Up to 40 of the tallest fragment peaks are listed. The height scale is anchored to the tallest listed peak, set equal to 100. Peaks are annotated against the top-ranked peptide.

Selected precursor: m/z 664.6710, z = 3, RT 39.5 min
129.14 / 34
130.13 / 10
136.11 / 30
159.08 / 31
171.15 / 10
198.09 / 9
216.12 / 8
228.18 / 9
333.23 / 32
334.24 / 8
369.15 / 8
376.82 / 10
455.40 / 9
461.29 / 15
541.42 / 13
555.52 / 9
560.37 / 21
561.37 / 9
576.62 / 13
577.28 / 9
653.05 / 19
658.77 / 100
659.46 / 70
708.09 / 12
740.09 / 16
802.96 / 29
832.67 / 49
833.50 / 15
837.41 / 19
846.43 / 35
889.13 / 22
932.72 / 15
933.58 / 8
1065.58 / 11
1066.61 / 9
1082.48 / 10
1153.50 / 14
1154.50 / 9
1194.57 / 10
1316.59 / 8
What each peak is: 333.23 y2 +WK | 461.29 y3 +K | 560.37 y4 +V | 659.46 y5 +V | 1065.58 y9 | 1194.57 y10 +E | 740.09 y12 2+ +FH | 832.67 y14 2+ +GQ | 555.52 y14 3+ | 889.13 y15 2+ +I | 932.72 y16 2+ +S | 216.12 b2 +QS | 129.14 y1-H2O | 198.09 b2-H2O | 369.15 b4-NH3 | 455.40 b8-H2O 2+ | 1082.48 b10-NH3 | 541.42 b10-H2O 2+ | 1153.50 b11-NH3 | 1316.59 b12-NH3 | 708.09 b13-H2O 2+ | 658.77 precursor-H2O 3+ | 136.11 immonium Y | 159.08 immonium W | 561.37 y4 13C | 1066.61 y9 13C | 1154.50 b11-NH3 13C
Rank 1: QSIGQFHEGDAYVVKWK
Probability correct: 99%
Mods: none; Formula: C92H134N24O26; Error: +0.5 ppm; Cleavages seen: 10 of 16; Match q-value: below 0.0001; Protein's organism: Mus musculus; Residues whose order the peaks leave open: G4-Q5, F6-H7, G9-Y12, W16-K17

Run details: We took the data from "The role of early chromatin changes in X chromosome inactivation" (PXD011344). This sample is of Mus musculus origin. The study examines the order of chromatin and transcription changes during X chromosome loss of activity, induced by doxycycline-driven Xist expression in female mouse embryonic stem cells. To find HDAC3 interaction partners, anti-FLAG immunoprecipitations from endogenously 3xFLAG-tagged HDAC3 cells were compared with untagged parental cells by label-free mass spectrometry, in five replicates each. Recorded for this sample: strain: TX1072 female embryonic stem cell line or derived clone; material: embryonic stem cell nuclear extract; extract: anti-FLAG immunoprecipitation, on-bead digest. Digested with trypsin. Mass spectrometer: Orbitrap Fusion. Fragmentation method: HCD. Fragment tolerance: 0.5 m/z.